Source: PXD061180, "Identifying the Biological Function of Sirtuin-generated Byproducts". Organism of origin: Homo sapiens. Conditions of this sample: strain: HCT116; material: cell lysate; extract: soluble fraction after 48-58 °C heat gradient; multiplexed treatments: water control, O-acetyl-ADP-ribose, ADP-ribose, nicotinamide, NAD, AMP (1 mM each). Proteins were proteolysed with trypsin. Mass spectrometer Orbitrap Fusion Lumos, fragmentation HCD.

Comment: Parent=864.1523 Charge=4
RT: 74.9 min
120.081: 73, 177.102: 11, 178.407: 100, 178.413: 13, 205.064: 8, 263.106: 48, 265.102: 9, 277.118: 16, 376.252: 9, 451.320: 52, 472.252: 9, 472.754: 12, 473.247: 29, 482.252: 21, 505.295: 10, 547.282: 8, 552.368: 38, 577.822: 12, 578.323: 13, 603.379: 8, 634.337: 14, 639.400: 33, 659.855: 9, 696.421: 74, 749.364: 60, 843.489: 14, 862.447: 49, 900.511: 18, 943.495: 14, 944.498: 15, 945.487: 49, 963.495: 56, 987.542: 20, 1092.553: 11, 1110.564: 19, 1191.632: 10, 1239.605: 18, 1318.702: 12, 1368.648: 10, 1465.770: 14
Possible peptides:
1. [TMTpro]-AEEDLTFEEDDEM[Oxidation]AAVM[Oxidation]GFSGFGSTK[TMTpro], 0.99
Mods: a TMTpro tag on the N-terminus, oxidation on M13, oxidation on M17 and a TMTpro tag on K26 | Molecular formula: C136[13C]14H227N29[15N]4O55S2 | Error: +0.8 ppm | Explained intensity: 65% | Protein match: Zinc finger matrin-type protein 2 (ZMAT2, Q96NC0) | Location: 171-196 | Species: Homo sapiens | Observed mass: 3452.580 Da | Order taken from the database: D10-M17, G18-F19
Peak assignments:
| m/z | ion |
|---|---|
| 451.320 | y1 |
| 552.368 | y2 |
| 639.400 | y3 |
| 696.421 | y4 |
| 843.489 | y5 |
| 900.511 | y6 |
| 987.542 | y7 |
| 1191.632 | y9 |
| 376.252 | b1 |
| 505.295 | b2 |
| 634.337 | b3 |
| 749.364 | b4 |
| 862.447 | b5 |
| 963.495 | b6 |
| 1110.564 | b7 |
| 1239.605 | b8 |
| 1368.648 | b9 |
| 945.487 | b6-H2O |
| 1092.553 | b7-H2O |
| 205.064 | internal M[Oxidation]G |
| 277.118 | internal FE |
| 120.081 | immonium F |